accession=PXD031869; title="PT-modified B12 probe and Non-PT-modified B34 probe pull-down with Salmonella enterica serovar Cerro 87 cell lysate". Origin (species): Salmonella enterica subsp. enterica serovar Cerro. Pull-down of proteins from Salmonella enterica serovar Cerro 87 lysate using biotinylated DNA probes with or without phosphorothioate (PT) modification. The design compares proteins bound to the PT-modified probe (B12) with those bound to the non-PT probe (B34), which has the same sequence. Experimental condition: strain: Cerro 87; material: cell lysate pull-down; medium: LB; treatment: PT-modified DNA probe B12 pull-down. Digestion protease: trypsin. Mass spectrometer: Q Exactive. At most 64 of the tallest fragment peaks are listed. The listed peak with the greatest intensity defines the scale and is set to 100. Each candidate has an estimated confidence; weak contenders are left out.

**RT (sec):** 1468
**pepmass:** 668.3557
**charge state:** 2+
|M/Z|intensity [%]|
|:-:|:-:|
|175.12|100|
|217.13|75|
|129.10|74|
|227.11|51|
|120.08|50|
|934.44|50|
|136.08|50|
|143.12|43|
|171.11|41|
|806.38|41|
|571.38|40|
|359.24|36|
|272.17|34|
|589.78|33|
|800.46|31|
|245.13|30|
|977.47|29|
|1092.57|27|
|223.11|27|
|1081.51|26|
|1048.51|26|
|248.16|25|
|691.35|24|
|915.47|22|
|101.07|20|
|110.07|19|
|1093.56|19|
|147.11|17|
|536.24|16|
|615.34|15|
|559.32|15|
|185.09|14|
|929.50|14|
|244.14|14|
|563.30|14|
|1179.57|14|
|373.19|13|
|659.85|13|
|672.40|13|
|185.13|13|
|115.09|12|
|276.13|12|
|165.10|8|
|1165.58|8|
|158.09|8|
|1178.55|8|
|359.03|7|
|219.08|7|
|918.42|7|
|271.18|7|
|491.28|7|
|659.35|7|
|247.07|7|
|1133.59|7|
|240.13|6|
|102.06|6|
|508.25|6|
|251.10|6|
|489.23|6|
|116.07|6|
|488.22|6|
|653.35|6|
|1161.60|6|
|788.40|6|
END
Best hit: SRYEQLAEAIR (secure)
Mods: none | Precursor mass error: +1.9 ppm | Bond coverage: 8 of 10
Interpreted peaks: y1 = 175.12 | b2-NH3 = 227.11 | Y immonium = 136.08 | y3 = 359.24 | y7 = 800.46 | b8 = 977.47 | y9 = 1092.57 | b9 = 1048.51 | Q immonium = 101.07 | b4 = 536.24 | y5 = 559.32 | y8 = 929.50 | b2 = 244.14 | prec-NH3 2+ = 659.85 | y6 = 672.40 | y1-NH3 = 158.09 | y2-NH3 = 271.18 | prec-H2O 2+ = 659.35 | E immonium = 102.06 | a4 = 508.25 | b8 2+ = 489.23 | b10 = 1161.60